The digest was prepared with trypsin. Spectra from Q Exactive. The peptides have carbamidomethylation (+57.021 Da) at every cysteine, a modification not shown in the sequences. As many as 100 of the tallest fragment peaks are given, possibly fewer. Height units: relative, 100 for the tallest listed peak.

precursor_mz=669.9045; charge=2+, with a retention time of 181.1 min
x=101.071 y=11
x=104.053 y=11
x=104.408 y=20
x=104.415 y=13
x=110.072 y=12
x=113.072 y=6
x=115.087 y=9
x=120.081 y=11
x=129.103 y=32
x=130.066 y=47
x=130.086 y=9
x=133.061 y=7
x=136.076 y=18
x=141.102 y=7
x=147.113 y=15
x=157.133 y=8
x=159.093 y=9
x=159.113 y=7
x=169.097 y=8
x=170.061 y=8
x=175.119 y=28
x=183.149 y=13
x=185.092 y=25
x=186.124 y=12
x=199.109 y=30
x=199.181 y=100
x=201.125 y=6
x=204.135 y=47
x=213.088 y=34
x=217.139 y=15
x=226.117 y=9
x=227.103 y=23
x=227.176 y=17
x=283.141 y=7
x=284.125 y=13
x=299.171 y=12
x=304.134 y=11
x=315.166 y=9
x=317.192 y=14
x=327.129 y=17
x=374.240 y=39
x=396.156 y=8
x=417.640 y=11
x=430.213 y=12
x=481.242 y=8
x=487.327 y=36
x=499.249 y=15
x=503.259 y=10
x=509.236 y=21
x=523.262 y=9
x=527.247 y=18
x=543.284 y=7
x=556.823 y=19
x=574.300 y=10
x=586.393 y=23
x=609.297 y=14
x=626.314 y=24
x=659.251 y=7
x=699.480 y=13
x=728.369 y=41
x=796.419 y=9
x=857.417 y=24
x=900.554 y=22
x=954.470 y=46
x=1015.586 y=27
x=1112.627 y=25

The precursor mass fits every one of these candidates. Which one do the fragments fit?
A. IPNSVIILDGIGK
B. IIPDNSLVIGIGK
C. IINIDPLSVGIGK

Option B, IIPDNSLVIGIGK. Counting the matched b and y ions gives 3 for A, 11 for B and 6 for C.

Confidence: 0.99
Assignments: y1 147.113, y2 204.135, y4 374.240, y5 487.327, y6 586.393, y7 699.480, y9 900.554, y10 1015.586, y11 1112.627, y11++ 556.823, b2 227.176, y1-H2O 129.103, y1-NH3 130.086, y2-H2O 186.124, a2 199.181, internal-NSL 315.166, internal-PDN 327.129, internal-PDNSL 527.247, internal-PDNSLV 626.314
Probably mixed in: MLNAIDDAPLPEGPAADAAR [z=3] - y1 175.119, y3 317.192, b4 430.213, y5 503.259, y6 574.300, y8 728.369, y9 857.417, y10 954.470